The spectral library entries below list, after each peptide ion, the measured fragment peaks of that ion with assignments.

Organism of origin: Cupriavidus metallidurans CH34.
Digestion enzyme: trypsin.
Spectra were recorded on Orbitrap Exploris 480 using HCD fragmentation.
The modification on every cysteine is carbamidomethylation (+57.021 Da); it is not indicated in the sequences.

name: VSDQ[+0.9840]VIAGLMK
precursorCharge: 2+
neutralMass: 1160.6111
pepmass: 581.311
ms2:
- [737.356, 1000]
- [187.107, 768, "b(2)"]
- [159.113, 699, "a(2)"]
- [632.381, 606, "y(6)"]
- [519.294, 564, "y(5)"]
- [1062.548, 448, "y(10)"]
- [147.113, 430, "y(1)"]
- [448.258, 401, "y(4)"]
- [731.450, 399, "y(7)"]
- [278.152, 379, "y(2)"]
- [535.303, 379]
- [129.102, 342, "y(1)-H2O"]
- [175.119, 315]
- [226.119, 298]
- [975.520, 281, "y(9)"]
- [332.108, 268, "internal SDQ[+0.9840]"]
- [759.384, 266]
- [431.176, 258, "b(4)"]
- [242.150, 251, "internal IAG"]
- [284.124, 238, "b(3)-H2O"]
- [245.075, 229, "internal DQ[+0.9840]"]
- [650.330, 228]
- [722.374, 213]
- [136.062, 213]
- [183.113, 211]
- [130.087, 209, "y(1)-NH3"]
- [183.149, 207]
- [860.487, 202, "y(8)"]
- [169.134, 201]
- [326.136, 190]
- [136.076, 189]
- [203.067, 183, "internal SD"]
- [152.057, 173]
- [391.238, 170, "y(3)"]
- [344.145, 168, "internal DQ[+0.9840]V"]
- [687.365, 161]
- [494.260, 159]
- [198.124, 158]
- [936.495, 157]
- [302.135, 156, "b(3)"]
- [258.145, 148]
- [211.108, 137]
- [747.362, 134]
- [327.240, 134]
- [423.226, 130]
- [1061.570, 129]
- [229.120, 129, "internal Q[+0.9840]V"]
- [233.164, 127]
- [331.125, 120]
- [217.137, 119]
- [397.208, 114]
- [618.323, 109]
- [341.219, 109, "internal VIAG"]
- [607.338, 107]
- [820.462, 106]
- [413.167, 103, "b(4)-H2O"]
- [199.180, 102]
- [819.458, 102]
- [327.167, 102]
- [516.704, 101]
- [169.098, 98, "b(2)-H2O"]
- [240.133, 96]
- [513.238, 95]
- [141.102, 94]
Confidence: 99%